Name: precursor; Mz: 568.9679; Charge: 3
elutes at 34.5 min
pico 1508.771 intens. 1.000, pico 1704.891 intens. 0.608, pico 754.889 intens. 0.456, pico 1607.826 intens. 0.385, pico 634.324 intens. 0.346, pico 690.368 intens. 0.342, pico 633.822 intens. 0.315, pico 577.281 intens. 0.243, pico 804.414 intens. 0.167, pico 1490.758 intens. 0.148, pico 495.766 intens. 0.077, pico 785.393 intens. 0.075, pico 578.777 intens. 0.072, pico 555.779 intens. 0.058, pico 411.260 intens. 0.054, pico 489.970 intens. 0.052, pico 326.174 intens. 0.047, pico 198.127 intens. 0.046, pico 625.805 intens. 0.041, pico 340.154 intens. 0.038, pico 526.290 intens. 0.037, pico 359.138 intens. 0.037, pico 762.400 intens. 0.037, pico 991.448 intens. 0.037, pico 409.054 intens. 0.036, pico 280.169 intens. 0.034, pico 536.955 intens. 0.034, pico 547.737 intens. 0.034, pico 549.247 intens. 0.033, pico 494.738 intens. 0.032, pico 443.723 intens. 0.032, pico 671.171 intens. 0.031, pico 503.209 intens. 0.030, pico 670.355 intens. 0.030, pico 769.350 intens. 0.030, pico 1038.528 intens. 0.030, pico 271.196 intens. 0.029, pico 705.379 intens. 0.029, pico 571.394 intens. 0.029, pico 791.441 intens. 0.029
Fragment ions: 280.169 -> y4++, 577.281 -> y10++, 633.822 -> y11++, 690.368 -> y12++, 1508.771 -> y13, 754.889 -> y13++, 1607.826 -> y14, 804.414 -> y14++, 326.174 -> b3, 785.393 -> y7-NH3, 443.723 -> y8-NH3++, 1490.758 -> y13-H2O, 1704.891 -> precursor, 634.324 -> y11++ M+1
Leading candidate: PVELLYSTGADRLDR
Assignment confidence: highly likely
Close rivals: none
Modifications: none | Formula: C74H121N21O25 | Monoisotopic mass: 1703.8842 Da | Precursor mass error: -1.4 ppm | Matched intensity: 80% | Cleavages seen: 6 of 14 | Protein: Outer membrane protein assembly factor BamD (bamD, Q9A6U9) | Residues: 40-54 | Organism: Caulobacter vibrioides | Precursor neutral mass: 1703.882 Da | Stretches of unproven order: Y6-D11, R12-R15

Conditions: This one is from Caulobacter vibrioides NA1000. Peptides were generated by digestion with trypsin. Spectra were acquired on timsTOF Pro.